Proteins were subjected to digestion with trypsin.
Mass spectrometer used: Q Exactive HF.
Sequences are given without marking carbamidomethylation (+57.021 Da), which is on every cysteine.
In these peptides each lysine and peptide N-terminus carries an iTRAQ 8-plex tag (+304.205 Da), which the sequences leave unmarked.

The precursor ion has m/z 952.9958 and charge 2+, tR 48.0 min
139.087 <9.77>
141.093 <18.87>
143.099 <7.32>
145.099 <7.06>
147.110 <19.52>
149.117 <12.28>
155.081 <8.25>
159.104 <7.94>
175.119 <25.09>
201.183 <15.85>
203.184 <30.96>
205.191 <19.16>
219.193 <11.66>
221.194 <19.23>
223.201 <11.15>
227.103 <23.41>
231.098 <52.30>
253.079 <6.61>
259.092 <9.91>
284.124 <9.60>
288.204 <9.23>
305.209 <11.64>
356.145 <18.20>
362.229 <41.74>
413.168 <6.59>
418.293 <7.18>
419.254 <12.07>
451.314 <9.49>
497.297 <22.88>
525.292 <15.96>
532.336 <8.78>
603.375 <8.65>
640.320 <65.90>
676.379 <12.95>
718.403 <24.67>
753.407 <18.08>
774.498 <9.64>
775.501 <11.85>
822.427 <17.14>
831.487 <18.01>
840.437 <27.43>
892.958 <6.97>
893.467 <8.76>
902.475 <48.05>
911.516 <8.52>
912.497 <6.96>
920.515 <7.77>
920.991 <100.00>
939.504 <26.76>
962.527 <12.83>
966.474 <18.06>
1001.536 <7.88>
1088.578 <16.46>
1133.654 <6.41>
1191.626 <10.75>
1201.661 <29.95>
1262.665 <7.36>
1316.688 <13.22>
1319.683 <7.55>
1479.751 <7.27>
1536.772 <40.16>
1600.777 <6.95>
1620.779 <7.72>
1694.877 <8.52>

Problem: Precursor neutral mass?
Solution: 1903.977 Da, from (m/z − 1.00728) × 2.

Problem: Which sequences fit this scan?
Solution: GYDLSVPEFSAM(+15.99)IR
P(correct): 85%
Other candidates: GYDLSVP(+15.99)EFSAMIR, probability 15%
The fragments leave the site open.

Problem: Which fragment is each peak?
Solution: y1 at 175.119; y2 at 288.204; whole tag at 305.209; b1 at 362.229; a2 at 497.297; b2 at 525.292; b3 at 640.320; y6-CH4SO at 676.379; b4 at 753.407; b5-H2O at 822.427; b5 at 840.437; y8-CH4SO at 902.475; a6 at 911.516; p-CH4SO^2+ at 920.991; b6 at 939.504; y8 at 966.474; y9-CH4SO at 1001.536